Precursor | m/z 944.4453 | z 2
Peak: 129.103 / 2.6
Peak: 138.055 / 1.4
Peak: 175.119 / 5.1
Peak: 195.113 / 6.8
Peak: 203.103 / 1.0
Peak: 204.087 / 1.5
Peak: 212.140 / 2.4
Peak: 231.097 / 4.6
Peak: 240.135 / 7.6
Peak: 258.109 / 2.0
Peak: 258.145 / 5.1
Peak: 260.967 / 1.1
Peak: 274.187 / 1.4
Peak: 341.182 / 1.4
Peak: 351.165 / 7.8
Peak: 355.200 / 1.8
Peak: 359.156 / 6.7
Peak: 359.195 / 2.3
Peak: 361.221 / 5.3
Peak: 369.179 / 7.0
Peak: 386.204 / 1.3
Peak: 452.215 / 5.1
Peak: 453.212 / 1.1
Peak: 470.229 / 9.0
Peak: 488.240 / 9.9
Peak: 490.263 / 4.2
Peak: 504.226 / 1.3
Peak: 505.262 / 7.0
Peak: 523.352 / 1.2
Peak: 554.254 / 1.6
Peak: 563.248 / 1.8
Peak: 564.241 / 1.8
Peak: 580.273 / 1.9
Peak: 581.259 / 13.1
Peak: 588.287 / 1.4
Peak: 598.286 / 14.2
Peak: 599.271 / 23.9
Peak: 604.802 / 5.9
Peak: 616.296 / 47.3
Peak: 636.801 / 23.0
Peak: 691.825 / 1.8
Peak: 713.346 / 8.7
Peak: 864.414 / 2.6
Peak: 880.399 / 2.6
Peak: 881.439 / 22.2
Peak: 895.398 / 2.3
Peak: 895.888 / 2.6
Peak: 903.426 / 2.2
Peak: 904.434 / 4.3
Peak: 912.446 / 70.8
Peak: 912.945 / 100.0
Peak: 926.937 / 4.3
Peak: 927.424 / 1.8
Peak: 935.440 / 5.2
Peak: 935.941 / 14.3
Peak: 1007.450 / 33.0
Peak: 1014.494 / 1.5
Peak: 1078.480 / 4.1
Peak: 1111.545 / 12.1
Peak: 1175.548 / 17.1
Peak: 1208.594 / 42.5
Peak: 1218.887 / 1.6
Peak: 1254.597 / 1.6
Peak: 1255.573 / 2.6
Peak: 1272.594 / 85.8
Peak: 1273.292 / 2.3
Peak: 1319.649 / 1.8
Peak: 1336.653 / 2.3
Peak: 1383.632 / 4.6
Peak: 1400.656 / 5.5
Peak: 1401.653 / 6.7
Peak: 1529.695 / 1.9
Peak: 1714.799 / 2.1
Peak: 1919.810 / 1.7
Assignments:
m/z 175.119: y1 +R
m/z 274.187: y2 +V
m/z 361.221: y3 +S
m/z 490.263: y4 +E
m/z 1007.450: y9
m/z 504.226: y9++
m/z 1078.480: y10 +A
m/z 1175.548: y11 +P
m/z 1272.594: y12 +P
m/z 636.801: y12++
m/z 1400.656: y13 +Q
m/z 1529.695: y14 +E
m/z 880.399: y16++ +ET
m/z 258.145: b2 +KE
m/z 359.195: b3 +T
m/z 488.240: b4 +E
m/z 616.296: b5 +Q
m/z 713.346: b6 +P
m/z 881.439: b8 +PA
m/z 1014.494: y10-CH4SO
m/z 1111.545: y11-CH4SO
m/z 1208.594: y12-CH4SO
m/z 1254.597: y12-H2O
m/z 1255.573: y12-NH3
m/z 604.802: y12-CH4SO++
m/z 1336.653: y13-CH4SO
m/z 1383.632: y13-NH3
m/z 691.825: y13-H2O++
m/z 240.135: b2-H2O
m/z 341.182: b3-H2O
m/z 470.229: b4-H2O
m/z 598.286: b5-H2O
m/z 599.271: b5-NH3
m/z 864.414: b8-NH3
m/z 912.446: parent-CH4SO++
m/z 935.440: parent-H2O++
m/z 935.941: parent-NH3++
m/z 195.113: int PP
m/z 203.103: int ET-CO
m/z 231.097: int ET
m/z 258.109: int EQ
m/z 359.156: int TEQ
m/z 452.215: int EQPP
m/z 912.945: parent-CH4SO++ isotope
m/z 1401.653: y13 isotope
Sequence: KETEQPPAPGSM[Oxidation]EESVR
Probability correct: 99%
Not ruled out: none in contention
Modifications: oxidation on M12; Calculated mass: 1886.8680 Da; Explained intensity: 88%; From protein: Carbohydrate sulfotransferase 12 (CHST12, Q9NRB3); Species: Homo sapiens; Neutral mass: 1886.876 Da

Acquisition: Sampled organism(s): Homo sapiens. Cleavage enzyme: trypsin. Precursors were fragmented using HCD.